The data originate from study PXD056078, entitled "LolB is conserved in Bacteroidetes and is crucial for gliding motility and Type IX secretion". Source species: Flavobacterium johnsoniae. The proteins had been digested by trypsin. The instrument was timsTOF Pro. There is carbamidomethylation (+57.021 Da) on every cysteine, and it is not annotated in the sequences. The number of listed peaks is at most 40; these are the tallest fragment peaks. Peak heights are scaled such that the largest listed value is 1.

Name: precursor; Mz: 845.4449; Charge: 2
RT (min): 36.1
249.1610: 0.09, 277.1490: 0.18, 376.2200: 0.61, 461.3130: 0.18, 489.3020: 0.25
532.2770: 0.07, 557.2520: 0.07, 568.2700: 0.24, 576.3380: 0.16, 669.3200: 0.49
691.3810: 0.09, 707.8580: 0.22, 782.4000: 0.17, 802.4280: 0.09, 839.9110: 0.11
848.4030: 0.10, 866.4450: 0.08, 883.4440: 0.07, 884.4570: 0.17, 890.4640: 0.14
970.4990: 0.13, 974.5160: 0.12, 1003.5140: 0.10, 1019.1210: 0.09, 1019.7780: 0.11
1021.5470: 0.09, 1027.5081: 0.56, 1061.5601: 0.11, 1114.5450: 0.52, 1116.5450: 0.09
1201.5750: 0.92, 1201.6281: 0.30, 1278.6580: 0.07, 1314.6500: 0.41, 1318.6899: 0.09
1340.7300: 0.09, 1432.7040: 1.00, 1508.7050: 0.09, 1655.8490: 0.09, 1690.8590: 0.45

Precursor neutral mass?
Subtract 1.00728 from the m/z and multiply the result by 2: 1688.875 Da.

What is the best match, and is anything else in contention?
#1 YIVISSGSTLTTEYR (confidence 99%)

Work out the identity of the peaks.
249.1610 a2+; 376.2200 b3+; 461.3130 a4+; 489.3020 b4+; 568.2700 y4+; 576.3380 b5+; 669.3200 y5+; 782.4000 y6+; 883.4440 y7+; 890.4640 b9-H2O+; 970.4990 y8+; 1021.5470 b10+; 1027.5081 y9+; 1114.5450 y10+; 1201.5750 y11+; 1314.6500 y12+

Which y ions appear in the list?
y4, y5, y6, y7, y8, y9, y10, y11 and y12.

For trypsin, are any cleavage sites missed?
No missed cleavages.